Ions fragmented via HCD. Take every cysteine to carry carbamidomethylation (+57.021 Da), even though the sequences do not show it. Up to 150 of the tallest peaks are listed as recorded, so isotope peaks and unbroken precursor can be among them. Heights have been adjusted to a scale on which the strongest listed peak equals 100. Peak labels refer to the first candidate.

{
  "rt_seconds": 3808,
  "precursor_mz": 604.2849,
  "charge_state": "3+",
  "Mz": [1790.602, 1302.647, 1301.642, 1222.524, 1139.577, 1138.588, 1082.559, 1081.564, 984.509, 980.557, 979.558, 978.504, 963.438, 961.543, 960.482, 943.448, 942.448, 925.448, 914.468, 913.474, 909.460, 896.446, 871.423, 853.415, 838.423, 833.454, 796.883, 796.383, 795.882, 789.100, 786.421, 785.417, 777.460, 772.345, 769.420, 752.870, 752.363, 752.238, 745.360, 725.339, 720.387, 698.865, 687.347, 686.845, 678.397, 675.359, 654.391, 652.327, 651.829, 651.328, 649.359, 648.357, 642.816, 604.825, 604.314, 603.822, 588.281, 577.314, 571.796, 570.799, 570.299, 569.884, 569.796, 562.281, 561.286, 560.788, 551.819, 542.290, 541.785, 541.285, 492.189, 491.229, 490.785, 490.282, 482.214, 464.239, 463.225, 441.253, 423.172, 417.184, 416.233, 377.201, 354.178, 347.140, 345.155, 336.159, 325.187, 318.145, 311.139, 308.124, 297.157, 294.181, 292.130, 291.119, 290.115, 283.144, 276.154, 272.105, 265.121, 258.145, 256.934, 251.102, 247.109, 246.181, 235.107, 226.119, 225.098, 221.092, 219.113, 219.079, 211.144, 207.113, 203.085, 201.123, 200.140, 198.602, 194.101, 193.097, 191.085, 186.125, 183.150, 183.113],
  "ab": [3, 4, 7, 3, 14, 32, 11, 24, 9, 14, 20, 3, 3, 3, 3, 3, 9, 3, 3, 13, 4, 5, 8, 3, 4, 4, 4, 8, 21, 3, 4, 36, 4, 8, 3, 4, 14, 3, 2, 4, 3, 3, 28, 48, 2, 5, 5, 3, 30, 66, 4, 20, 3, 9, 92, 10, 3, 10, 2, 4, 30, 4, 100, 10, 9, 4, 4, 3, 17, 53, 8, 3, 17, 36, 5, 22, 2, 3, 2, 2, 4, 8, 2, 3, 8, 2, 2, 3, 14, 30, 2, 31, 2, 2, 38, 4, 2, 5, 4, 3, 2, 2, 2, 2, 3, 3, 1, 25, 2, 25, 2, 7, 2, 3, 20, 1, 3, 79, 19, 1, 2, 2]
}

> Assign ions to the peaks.
276.154: y_2
377.201: y_3
464.239: y_4
577.314: y_5
648.357: y_6
785.417: y_7
913.474: y_8
984.509: y_9
1081.564: y_10
541.285: y_10(2+)
1138.588: y_11
569.796: y_11(2+)
1301.642: y_12
651.328: y_12(2+)
686.845: y_13(2+)
752.363: y_14(2+)
795.882: y_15(2+)
221.092: b_2
308.124: b_3
258.145: y_2-H2O
896.446: y_8-NH3
560.788: y_11-H2O(2+)
561.286: y_11-NH3(2+)
642.816: y_12-NH3(2+)
290.115: b_3-H2O
492.189: b_5-H2O
193.097: a_2
183.113: int. IS-H2O
191.085: int. SM-CO
201.123: int. IS
203.085: int. MA
207.113: int. AY-CO
219.079: int. SM
226.119: int. GPA
235.107: int. AY
251.102: int. YS
292.130: int. AYG
297.157: int. PAQ
318.145: int. YGP
354.178: int. GPAQ
423.172: int. MAYG
194.101: a_2 iso1
291.119: b_3-H2O iso1
541.785: y_10(2+) iso1
542.290: y_10(2+) iso2
570.299: y_11(2+) iso1
570.799: y_11(2+) iso2
649.359: y_6 iso1
651.829: y_12(2+) iso1
652.327: y_12(2+) iso2
687.347: y_13(2+) iso1
752.870: y_14(2+) iso1
786.421: y_7 iso1
796.383: y_15(2+) iso1
796.883: y_15(2+) iso2
1082.559: y_10 iso1
1302.647: y_12 iso1

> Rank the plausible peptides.
GYSMAYGPAQHAISTEK
Certainty: confident

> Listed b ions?
b2 and b3.

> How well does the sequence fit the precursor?
That is an error of -1.5 ppm, since the calculated m/z is 604.2858.